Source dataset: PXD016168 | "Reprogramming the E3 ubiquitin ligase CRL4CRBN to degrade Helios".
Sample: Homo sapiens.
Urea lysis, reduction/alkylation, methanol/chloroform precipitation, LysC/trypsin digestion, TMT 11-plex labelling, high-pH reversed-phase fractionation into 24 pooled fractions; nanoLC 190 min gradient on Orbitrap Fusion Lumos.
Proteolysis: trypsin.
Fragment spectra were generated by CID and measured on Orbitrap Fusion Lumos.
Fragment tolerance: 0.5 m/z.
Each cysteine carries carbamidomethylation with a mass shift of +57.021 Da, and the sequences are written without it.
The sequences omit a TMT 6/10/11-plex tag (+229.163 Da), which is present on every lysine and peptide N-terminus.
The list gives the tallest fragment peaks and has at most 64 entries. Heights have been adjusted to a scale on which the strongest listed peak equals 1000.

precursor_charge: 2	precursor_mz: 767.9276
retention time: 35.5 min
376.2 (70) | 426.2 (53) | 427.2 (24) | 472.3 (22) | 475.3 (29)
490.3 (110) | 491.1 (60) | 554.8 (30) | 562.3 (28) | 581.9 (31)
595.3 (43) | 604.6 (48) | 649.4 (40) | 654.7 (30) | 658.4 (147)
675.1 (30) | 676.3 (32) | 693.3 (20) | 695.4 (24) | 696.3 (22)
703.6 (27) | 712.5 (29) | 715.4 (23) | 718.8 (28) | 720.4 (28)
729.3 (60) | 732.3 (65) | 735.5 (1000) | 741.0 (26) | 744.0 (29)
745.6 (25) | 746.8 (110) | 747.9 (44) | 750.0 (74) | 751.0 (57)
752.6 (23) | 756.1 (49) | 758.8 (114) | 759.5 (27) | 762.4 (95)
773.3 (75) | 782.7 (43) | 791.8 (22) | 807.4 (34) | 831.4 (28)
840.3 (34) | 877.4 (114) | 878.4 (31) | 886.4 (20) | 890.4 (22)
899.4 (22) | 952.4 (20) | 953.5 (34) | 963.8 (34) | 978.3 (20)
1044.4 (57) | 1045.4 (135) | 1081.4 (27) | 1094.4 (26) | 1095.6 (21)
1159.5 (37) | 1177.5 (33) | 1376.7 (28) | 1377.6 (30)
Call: QGQDN(+0.98)LSSVK (confidence 0.99)
Mods: deamidation on N5
Molecular formula: C59[13C]8H113N15[15N]2O23
Theoretical neutral mass: 1533.8404 Da
Backbone bonds with an ion: 7 of 9
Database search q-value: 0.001
Protein's organism: Homo sapiens
Observed mass: 1533.841 Da
Marked peaks:
376.2 (70) = y1 | 426.2 (53) = ? | 427.2 (24) = ? | 472.3 (22) = ? | 475.3 (29) = y2
490.3 (110) = ? | 491.1 (60) = ? | 554.8 (30) = ? | 562.3 (28) = y3 | 581.9 (31) = ?
595.3 (43) = ? | 604.6 (48) = ? | 649.4 (40) = y4 | 654.7 (30) = ? | 658.4 (147) = b4
675.1 (30) = ? | 676.3 (32) = ? | 693.3 (20) = ? | 695.4 (24) = ? | 696.3 (22) = ?
703.6 (27) = ? | 712.5 (29) = ? | 715.4 (23) = ? | 718.8 (28) = ? | 720.4 (28) = ?
729.3 (60) = ? | 732.3 (65) = ? | 735.5 (1000) = ? | 741.0 (26) = ? | 744.0 (29) = ?
745.6 (25) = ? | 746.8 (110) = ? | 747.9 (44) = ? | 750.0 (74) = ? | 751.0 (57) = ?
752.6 (23) = ? | 756.1 (49) = ? | 758.8 (114) = p-H2O++ | 759.5 (27) = ? | 762.4 (95) = y5
773.3 (75) = b5 | 782.7 (43) = ? | 791.8 (22) = ? | 807.4 (34) = ? | 831.4 (28) = ?
840.3 (34) = ? | 877.4 (114) = y6 | 878.4 (31) = y6 13C | 886.4 (20) = b6 | 890.4 (22) = ?
899.4 (22) = ? | 952.4 (20) = ? | 953.5 (34) = ? | 963.8 (34) = ? | 978.3 (20) = ?
1044.4 (57) = ? | 1045.4 (135) = ? | 1081.4 (27) = ? | 1094.4 (26) = ? | 1095.6 (21) = ?
1159.5 (37) = ? | 1177.5 (33) = y9 | 1376.7 (28) = ? | 1377.6 (30) = ?